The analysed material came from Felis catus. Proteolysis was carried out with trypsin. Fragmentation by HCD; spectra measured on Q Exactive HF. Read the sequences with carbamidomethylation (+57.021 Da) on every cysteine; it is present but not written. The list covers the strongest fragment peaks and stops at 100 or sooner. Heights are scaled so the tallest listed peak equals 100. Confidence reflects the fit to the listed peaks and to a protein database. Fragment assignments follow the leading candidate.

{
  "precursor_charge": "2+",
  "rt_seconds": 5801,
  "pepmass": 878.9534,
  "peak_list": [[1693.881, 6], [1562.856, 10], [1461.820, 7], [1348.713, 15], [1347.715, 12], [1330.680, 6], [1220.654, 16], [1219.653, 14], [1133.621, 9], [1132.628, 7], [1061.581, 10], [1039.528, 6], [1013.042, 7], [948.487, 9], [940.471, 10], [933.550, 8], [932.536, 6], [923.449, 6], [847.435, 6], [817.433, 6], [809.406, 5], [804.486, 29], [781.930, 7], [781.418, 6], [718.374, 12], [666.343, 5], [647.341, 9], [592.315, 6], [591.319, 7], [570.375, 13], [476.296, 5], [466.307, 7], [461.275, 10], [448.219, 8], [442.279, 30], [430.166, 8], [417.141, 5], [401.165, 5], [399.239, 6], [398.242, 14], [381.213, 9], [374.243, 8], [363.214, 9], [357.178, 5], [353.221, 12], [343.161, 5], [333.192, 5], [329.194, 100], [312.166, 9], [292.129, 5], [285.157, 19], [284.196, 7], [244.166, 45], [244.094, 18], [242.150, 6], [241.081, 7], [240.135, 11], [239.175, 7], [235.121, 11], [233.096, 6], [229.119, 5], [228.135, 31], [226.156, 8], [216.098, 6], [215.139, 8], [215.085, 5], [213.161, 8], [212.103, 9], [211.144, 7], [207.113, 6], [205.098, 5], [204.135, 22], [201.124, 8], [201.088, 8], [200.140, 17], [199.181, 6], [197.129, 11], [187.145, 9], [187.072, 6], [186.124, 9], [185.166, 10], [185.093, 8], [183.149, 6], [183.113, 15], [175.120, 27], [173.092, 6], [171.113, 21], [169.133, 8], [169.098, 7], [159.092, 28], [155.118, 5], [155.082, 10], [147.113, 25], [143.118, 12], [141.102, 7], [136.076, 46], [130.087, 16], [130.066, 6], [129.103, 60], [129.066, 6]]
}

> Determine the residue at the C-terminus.
K, that is, lysine.

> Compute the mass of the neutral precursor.
Taking the proton mass 1.00728 off the m/z and then multiplying by 2 gives 1755.892 Da.

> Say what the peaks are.
y1-18 129.103
y1 147.113
y2 204.135
y1-17 130.087
y8 718.374
y11 1061.581
y5 461.275
b8 940.471
y7 647.341
y10 948.487
b2 186.124
b4 448.219
y4 374.243
b2-17 169.098
b9 1039.528
b8-17 923.449
y9 817.433
b3 333.192
b7 809.406

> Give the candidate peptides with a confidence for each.
KGFDFTLMVAGESGLGK, firm

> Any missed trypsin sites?
1 in total, after K1.